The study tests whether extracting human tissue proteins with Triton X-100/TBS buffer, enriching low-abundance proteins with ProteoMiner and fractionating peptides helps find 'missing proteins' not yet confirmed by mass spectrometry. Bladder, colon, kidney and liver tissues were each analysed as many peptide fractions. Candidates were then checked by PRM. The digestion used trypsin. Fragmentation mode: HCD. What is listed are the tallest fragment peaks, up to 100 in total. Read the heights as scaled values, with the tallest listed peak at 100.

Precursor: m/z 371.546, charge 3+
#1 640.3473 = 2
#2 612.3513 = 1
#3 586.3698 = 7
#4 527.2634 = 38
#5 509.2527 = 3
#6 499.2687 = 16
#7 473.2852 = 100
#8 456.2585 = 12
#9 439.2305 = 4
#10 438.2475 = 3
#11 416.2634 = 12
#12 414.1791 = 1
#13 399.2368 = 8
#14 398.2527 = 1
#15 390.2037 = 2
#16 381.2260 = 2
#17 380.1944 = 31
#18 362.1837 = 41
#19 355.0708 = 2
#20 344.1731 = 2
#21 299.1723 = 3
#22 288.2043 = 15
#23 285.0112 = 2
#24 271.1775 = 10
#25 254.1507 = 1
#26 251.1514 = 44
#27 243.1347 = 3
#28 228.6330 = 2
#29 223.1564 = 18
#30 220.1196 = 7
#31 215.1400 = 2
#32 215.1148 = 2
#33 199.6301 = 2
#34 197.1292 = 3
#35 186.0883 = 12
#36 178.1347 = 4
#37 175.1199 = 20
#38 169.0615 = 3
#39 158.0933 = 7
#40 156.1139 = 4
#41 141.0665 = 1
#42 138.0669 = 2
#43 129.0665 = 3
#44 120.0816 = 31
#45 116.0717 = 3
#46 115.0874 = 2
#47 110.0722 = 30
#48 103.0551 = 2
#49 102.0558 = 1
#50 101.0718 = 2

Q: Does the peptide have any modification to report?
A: Negative.

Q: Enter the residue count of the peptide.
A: Peptide length = 9 residues.

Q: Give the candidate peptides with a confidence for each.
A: HLEFLGQLR, probability 99%

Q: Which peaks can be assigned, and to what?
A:
y4 473.2852
b2 251.1514
b3-H2O 362.1837
b4 527.2634
b3 380.1944
Imm-F 120.0816
Imm-H 110.0722
y1 175.1199
a2 223.1564
a4 499.2687
y2 288.2043
int GQ 186.0883
y4-NH3 456.2585
y3 416.2634
y2-NH3 271.1775
y3-NH3 399.2368
y1-NH3 158.0933
y5 586.3698
b4-H2O 509.2527
int LE 243.1347
int LGQ 299.1723
Imm-Q 101.0718
int LE-CO 215.1400
int LEF 390.2037
b5 640.3473
y4-NH3(2+) 228.6330
y3-H2O 398.2527
Imm-E 102.0558
a5 612.3513

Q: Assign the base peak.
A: m/z 473.2852 = y4; the last 4 residues (GQLR), charge 1+.

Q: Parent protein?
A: Kinesin light chain 3 (KLC3, Q6P597), residues 146 to 154 (not unique: other genes encoding it, 1).